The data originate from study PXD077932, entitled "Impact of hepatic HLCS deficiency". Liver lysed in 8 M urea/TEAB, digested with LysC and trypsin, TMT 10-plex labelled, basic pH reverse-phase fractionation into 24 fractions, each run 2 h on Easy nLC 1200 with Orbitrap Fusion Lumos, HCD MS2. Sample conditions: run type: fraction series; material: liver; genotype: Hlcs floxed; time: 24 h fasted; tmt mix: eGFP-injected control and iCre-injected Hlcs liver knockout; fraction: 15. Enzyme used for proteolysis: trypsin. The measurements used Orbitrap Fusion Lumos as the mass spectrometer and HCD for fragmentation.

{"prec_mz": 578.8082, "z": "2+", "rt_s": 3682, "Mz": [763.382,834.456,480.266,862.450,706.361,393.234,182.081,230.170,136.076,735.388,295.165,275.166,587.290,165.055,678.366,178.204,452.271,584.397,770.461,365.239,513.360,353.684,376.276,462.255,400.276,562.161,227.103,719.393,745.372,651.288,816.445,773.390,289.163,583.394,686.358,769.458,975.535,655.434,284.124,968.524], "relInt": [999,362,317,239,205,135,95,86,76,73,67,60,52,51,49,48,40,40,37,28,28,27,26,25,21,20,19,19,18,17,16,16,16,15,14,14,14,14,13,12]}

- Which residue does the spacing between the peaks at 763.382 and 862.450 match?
  The separation is 99.068, consistent with valine (V) at residue mass 99.068.

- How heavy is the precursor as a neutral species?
  1155.602 Da = 2 × (m/z − 1.00728).

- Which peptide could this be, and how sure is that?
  {"[TMT6plex]-YSPEGVLY": "secure"}

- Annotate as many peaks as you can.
  136.076 = imm. Y, 182.081 = y1, 227.103 = internal PE, 230.170 = whole tag, 284.124 = internal PEG, 295.165 = y2, 365.239 = a1, 393.234 = b1, 452.271 = a2, 462.255 = b2-18, 480.266 = b2, 678.366 = a4, 706.361 = b4, 735.388 = a5, 745.372 = b5-18, 763.382 = b5, 834.456 = a6, 862.450 = b6, 975.535 = b7